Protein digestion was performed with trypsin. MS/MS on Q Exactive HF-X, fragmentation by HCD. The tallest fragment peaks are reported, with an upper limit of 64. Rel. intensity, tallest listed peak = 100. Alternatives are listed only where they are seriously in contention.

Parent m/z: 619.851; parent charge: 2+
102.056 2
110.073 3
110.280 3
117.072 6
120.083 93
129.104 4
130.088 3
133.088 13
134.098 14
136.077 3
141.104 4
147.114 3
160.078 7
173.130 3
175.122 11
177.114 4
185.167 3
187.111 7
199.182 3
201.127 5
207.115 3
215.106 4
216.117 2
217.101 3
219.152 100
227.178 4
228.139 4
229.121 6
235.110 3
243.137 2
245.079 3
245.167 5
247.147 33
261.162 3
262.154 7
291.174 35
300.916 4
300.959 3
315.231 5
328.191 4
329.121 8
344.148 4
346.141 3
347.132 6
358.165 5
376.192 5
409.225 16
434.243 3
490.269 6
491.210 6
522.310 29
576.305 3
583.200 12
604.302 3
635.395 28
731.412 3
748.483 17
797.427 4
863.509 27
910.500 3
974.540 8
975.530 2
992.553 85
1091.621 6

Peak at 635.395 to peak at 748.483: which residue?
Here the gap is 113.088, a match for leucine or isoleucine (L/I) with its residue mass of 113.084.

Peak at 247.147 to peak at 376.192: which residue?
The distance between the peaks is 129.045, which fits the residue mass of glutamate (E), 129.043.

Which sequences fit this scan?
FVEDLILFSR
How sure: secure, 99%

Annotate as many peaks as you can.
219.15: a2, 120.08: F immonium, 992.55: y8, 247.15: b2, 522.31: y4, 635.40: y5, 863.51: y7, 748.48: y6, 409.23: y3, 175.12: y1, 974.54: y8-18, 262.15: y2, 1091.62: y9, 229.12: internal VE, 201.13: internal VE-28, 376.19: b3, 358.17: internal EDL, 344.15: internal VED, 227.18: internal LI, 245.08: internal ED, 207.12: internal FS-28, 199.18: internal LI-28, 604.30: b5, 217.10: internal FS-18, 235.11: internal FS, 261.16: internal LF, 102.06: E immonium, 975.53: y8-17

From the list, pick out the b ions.
b2, b3 and b5.

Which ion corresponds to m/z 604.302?
m/z 604.302 is labelled b5, which refers to the first 5 residues (FVEDL), charge 1+.

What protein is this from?
DNA-directed DNA polymerase (dnaX, A0AAW8R5M6, Carnobacterium divergens), residues 281 to 290 (shared; other genes: 2).